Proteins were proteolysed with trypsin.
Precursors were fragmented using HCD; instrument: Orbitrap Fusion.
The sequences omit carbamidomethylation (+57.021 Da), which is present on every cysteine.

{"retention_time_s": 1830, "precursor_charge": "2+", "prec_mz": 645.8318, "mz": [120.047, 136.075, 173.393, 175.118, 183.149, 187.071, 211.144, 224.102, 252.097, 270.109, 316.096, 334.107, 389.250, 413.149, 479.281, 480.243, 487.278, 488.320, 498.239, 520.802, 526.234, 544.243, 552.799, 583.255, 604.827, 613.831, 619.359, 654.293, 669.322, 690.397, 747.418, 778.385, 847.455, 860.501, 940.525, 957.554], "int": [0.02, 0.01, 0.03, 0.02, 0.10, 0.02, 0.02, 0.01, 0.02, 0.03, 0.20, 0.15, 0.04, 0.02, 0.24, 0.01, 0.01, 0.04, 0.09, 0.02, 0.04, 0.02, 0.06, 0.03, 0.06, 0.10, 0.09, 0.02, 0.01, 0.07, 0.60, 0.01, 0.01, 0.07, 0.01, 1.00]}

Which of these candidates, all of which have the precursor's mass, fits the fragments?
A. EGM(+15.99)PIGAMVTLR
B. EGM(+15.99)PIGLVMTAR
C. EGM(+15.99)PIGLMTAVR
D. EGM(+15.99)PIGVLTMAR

A, that is, EGM(+15.99)PIGAMVTLR. Number of matched b and y ions: 13 for A, 10 for B, 10 for C and 10 for D.

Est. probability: 0.99
Fragment ions: 175.118 [y1+]; 183.149 [internal PI-CO]; 187.071 [b2+]; 211.144 [internal PI]; 270.109 [b3-CH4SO+]; 316.096 [b3-H2O+]; 334.107 [b3+]; 389.250 [y3+]; 413.149 [b4-H2O+]; 479.281 [y9++]; 480.243 [b5-CH4SO+]; 488.320 [y4+]; 520.802 [y10-CH4SO++]; 526.234 [b5-H2O+]; 544.243 [b5+]; 552.799 [y10++]; 583.255 [b6-H2O+]; 613.831 [prec-CH4SO++]; 619.359 [y5+]; 654.293 [b7-H2O+]; 690.397 [y6+]; 747.418 [y7+]; 860.501 [y8+]; 940.525 [y9-NH3+]; 957.554 [y9+]